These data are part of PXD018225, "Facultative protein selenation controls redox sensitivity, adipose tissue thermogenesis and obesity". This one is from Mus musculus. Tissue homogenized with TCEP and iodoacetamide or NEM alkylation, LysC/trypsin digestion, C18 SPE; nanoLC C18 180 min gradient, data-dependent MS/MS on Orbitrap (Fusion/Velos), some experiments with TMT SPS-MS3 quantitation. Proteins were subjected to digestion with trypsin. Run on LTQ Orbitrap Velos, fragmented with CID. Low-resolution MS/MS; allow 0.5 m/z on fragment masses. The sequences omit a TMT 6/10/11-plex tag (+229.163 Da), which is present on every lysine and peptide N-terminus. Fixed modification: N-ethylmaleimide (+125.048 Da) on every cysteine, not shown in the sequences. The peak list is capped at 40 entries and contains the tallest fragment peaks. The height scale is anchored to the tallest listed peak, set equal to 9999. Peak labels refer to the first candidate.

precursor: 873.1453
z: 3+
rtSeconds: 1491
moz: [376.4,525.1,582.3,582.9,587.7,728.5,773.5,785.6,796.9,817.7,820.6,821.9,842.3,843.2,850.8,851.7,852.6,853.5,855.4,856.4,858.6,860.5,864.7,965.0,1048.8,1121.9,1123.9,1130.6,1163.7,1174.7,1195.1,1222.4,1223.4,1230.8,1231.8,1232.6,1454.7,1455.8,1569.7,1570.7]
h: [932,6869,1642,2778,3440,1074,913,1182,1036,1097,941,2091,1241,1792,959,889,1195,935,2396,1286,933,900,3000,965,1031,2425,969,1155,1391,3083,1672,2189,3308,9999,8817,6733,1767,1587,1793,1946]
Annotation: 376.4 is y1+ +K | 525.1 is y4++ +KWE | 1163.7 is y5+ +D | 582.3 is y5++ | 1454.7 is b8+ | 1569.7 is b9+ +D | 785.6 is b9++ | 1121.9 is b12++ +KWE | 1048.8 is y4+ or b11-NH3++ | 1455.8 is b8+ iso1 | 1570.7 is b9+ iso1
Top candidate: YKENSQMDDKWEK
Estimated confidence: probable
PTMs: only the fixed ones
Elemental formula: C105[13C]16H189N23[15N]4O34S
Monoisotopic mass: 2616.4029 Da
Protein match: Vacuolar protein sorting-associated protein 35 (Vps35, Q9EQH3)
Protein positions: 543-555
Precursor neutral mass: 2616.414 Da